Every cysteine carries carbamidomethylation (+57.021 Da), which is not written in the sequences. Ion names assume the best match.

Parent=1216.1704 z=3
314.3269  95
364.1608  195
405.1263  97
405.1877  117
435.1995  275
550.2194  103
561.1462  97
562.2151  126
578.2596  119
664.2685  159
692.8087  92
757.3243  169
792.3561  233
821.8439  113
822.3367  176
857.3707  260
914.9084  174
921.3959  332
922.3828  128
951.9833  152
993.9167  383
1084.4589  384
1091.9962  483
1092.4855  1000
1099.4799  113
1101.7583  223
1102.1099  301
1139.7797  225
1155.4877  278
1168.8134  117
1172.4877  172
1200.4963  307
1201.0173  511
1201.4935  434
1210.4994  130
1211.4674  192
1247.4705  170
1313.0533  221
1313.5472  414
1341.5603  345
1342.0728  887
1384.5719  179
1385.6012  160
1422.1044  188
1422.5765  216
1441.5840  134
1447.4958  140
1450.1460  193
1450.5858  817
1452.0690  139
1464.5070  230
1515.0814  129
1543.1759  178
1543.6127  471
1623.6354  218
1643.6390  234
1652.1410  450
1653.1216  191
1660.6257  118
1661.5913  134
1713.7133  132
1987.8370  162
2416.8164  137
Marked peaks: 364.1608 y3 +CGK, 435.1995 y4 +A, 550.2194 y5 +D, 664.2685 y6 +N, 792.3561 y7 +K, 921.3959 y8 +E, 1084.4589 y9 +Y, 1155.4877 y10 +A, 578.2596 y10 2+, 1384.5719 y12 +TQ, 692.8087 y12 2+, 757.3243 y13 2+ +E, 821.8439 y14 2+ +E, 1713.7133 y15 +A, 857.3707 y15 2+, 993.9167 y17 2+ +CL, 1091.9962 y19 2+ +PV, 1200.4963 y21 2+ +GC, 1313.0533 y23 2+ +PQ, 1341.5603 y24 2+ +G, 562.2151 b6, 1247.4705 b13, 1464.5070 b15 +GC, 1660.6257 b17 +PV, 1441.5840 y26-NH3 2+, 1447.4958 b15-NH3, 1210.4994 parent-NH3 3+, 1313.5472 y23 2+ iso1, 1342.0728 y24 2+ iso1
What it could be: {"GSSLGCGEGCGPQGCPVCLAEETQAYEKNDACGK": "confident"}
Mods: only the fixed ones
Elemental formula: C144H228N44O57S5
Monoisotopic mass: 3645.4899 Da
Precursor error: -0.1 ppm
Bonds covered: 18 of 33
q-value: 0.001
From protein: Mucin-2 (Fcgbp, E9Q9C6)
Location: 2197-2230
Termini: one end was not made by the enzyme
Order not fixed by the main ion series: G1-C6, G7-C10, P12-Q13, G14-C15, P16-V17, C18-L19, T23-Q24, C32-K34

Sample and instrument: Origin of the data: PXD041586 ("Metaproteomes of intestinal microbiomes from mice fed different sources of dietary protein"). Enzyme: trypsin. Which instrument and fragmentation? Q Exactive HF and HCD.